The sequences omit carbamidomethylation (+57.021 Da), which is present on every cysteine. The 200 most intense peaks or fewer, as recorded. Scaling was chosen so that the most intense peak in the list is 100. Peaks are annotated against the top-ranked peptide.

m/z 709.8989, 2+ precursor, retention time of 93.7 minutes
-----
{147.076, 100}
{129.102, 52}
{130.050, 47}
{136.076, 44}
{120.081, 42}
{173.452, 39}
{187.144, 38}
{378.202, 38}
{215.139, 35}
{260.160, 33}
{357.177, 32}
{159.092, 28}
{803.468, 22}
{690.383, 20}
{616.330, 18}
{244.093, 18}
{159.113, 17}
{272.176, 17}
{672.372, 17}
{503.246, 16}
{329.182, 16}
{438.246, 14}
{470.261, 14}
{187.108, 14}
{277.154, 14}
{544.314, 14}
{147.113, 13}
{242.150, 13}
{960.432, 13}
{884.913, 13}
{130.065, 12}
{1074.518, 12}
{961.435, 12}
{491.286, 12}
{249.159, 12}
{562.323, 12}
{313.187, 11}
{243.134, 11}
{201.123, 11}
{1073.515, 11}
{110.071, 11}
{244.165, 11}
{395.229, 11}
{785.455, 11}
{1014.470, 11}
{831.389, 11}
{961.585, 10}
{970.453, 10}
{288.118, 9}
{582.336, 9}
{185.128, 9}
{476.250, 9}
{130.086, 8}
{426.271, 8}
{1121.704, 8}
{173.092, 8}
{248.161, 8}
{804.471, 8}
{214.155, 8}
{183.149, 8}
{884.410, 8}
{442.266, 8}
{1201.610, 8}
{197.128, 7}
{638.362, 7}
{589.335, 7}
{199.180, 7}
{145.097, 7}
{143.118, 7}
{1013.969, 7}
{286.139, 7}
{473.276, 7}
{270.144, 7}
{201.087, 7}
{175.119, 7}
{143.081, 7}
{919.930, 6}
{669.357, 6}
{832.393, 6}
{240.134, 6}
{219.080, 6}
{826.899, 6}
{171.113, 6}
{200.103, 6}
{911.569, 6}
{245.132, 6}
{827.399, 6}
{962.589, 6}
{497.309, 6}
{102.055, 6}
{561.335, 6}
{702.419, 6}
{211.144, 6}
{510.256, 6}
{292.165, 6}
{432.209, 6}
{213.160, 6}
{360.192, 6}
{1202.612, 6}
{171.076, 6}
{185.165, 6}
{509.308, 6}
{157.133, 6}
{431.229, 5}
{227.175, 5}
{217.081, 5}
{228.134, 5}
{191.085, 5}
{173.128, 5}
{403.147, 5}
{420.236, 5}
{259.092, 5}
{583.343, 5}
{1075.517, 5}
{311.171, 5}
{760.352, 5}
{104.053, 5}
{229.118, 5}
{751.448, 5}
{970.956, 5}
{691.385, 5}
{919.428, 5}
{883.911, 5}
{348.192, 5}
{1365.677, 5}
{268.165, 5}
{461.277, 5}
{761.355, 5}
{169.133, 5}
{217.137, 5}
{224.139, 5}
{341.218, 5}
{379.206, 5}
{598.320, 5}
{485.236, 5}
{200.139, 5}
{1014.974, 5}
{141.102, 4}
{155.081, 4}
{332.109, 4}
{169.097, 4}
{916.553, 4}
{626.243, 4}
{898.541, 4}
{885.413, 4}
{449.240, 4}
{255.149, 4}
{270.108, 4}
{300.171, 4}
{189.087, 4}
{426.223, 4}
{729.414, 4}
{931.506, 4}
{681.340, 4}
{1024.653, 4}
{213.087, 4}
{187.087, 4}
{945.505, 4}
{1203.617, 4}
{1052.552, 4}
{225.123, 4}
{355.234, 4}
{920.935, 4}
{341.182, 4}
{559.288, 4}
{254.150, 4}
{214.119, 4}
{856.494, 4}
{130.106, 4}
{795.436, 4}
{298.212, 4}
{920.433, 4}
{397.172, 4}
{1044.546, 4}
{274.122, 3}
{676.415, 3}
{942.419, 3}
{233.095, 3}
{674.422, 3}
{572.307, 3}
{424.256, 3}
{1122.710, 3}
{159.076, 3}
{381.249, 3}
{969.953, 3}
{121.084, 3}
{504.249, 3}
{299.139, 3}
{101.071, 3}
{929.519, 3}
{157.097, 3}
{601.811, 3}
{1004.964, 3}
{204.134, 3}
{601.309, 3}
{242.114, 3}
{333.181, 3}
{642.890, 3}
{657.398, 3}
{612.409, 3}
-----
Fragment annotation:
101.071,imm(Q)
130.050,y1-NH3
136.076,imm(Y)
147.076,y1
157.133,internal IA-CO
185.128,internal IA
187.144,a2
197.128,b2-H2O
199.180,internal IL-CO
200.103,internal AQ
201.123,internal DL-CO
215.139,b2
227.175,internal IL
229.118,internal DL
242.150,y2-H2O
243.134,y2-NH3
244.093,internal AGD
249.159,internal IY-CO
260.160,y2
277.154,internal IY
286.139,internal GDL
298.212,internal ILA
313.187,internal IAQ
348.192,internal YIA
355.234,internal QIL
357.177,y3-H2O
360.192,b3-H2O
378.202,b3
379.206,b3 isotope
426.271,internal IAQI
432.209,y4
461.277,internal IYIA
473.276,b4-H2O
476.250,internal YIAQ
485.236,y5-H2O
491.286,b4
503.246,y5
504.249,y5 isotope
544.314,b5-H2O
562.323,b5
598.320,y6-H2O
616.330,y6
672.372,b6-H2O
690.383,b6
691.385,b6 isotope
729.414,y7
785.455,b7-H2O
803.468,b7
804.471,b7 isotope
898.541,b8-H2O
916.553,b8
Proposed peptide: TIYIAQILAGDLQ, 99%
PTMs: none
Elemental formula: C65H107N15O20
Calculated mass: 1417.7817 Da
Backbone bonds with an ion: 10 of 12
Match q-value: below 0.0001
Residues the ladder does not order: T1-I2, G10-D11

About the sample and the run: Organisms in this study: Sulfurospirillum multivorans and Sulfurospirillum cavolei NBRC 109482. The protein sample was treated with trypsin for digestion. Spectra from Orbitrap Fusion, fragmentation method HCD.